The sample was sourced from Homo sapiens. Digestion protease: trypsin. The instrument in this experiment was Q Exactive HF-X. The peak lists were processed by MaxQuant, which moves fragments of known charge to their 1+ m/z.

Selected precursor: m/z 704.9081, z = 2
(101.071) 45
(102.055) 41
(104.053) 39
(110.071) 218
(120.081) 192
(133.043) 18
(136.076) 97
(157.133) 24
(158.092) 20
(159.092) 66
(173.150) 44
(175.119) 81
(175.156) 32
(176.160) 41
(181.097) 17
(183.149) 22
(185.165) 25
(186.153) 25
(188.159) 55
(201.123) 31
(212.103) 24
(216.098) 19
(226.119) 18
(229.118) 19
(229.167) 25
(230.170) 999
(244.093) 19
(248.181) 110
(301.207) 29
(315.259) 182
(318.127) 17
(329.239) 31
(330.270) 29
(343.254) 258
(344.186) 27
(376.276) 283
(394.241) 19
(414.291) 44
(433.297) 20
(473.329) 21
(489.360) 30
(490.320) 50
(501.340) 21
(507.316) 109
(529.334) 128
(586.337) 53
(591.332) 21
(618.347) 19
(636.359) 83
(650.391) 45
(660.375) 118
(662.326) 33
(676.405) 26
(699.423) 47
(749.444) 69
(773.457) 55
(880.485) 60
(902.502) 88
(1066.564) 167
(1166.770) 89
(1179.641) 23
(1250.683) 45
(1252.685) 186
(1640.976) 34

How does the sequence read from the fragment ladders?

Converting the precursor at m/z 704.9081 (2+) to neutral mass gives 1407.802 Da.

Starting from water plus a proton (19.018), the y series reads from the C-terminus:
y1 376.276: +357.258 = K(+229.16)
y2 507.316: +131.040 = M
y3 636.359: +129.043 = E
y4 749.444: +113.085 = L/I
y5 880.485: +131.041 = M
y6 1066.564: +186.079 = W
Intact peptide (MH+) less the final y ion: 342.24 = L/I with the terminal +229.16

Reading the b ions from the N-terminus, with a proton (1.007) as the start:
b1 343.254: +342.247 = L/I with the terminal +229.16
b2 529.334: +186.080 = W
b3 660.375: +131.041 = M
b4 773.457: +113.082 = L/I
b5 902.502: +129.045 = E
Step from the final b ion to the whole peptide (MH+ - H2O): 488.30 = a gap that could be K(+229.16) + M

Match: (tmt)-IWMLEMK(tmt), calculated mass 1407.802 Da. Caveat: nothing in these steps tells L from I.

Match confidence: almost certain
Identified fragments: 376.28 [y1], 507.32 [y2], 636.36 [y3], 749.44 [y4], 880.49 [y5], 1066.56 [y6], 343.25 [b1], 529.33 [b2], 660.38 [b3], 773.46 [b4], 902.50 [b5], 618.35 [y3-H2O], 315.26 [a1], 501.34 [a2], 102.06 [Imm-E], 104.05 [Imm-M], 159.09 [Imm-W], 230.17 [cleaved tag]